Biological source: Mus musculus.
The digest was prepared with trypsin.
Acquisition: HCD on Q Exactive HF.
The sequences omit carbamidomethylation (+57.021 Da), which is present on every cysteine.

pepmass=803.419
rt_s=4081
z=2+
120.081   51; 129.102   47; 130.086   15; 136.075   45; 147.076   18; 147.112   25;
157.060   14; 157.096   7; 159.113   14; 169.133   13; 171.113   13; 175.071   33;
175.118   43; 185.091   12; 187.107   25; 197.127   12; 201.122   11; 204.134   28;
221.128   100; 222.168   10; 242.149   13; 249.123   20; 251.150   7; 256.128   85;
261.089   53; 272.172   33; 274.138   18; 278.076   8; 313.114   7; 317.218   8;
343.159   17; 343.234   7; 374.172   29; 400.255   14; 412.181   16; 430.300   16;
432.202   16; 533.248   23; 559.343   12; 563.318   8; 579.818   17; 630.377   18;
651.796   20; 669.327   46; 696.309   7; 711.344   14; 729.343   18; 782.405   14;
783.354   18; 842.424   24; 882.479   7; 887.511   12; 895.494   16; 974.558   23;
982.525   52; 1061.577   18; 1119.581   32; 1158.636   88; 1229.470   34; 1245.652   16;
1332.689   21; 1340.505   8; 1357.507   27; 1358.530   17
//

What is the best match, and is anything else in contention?
MELLHSLLPQGPDR (firm)

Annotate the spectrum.
- y1, 175.12
- b2, 261.09
- b3, 374.17
- y6, 669.33
- b6, 711.34
- y7, 782.41
- y8, 895.49
- y9, 982.53
- y10, 1119.58

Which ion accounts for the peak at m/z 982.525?
The ion y9 gives the peak at m/z 982.525; it corresponds to the last 9 residues (SLLPQGPDR), charge 1+.

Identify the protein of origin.
HECT-type E3 ubiquitin transferase (Herc1, E9PZP8), residues 861 to 874.

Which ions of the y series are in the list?
y1, y6, y7, y8, y9 and y10.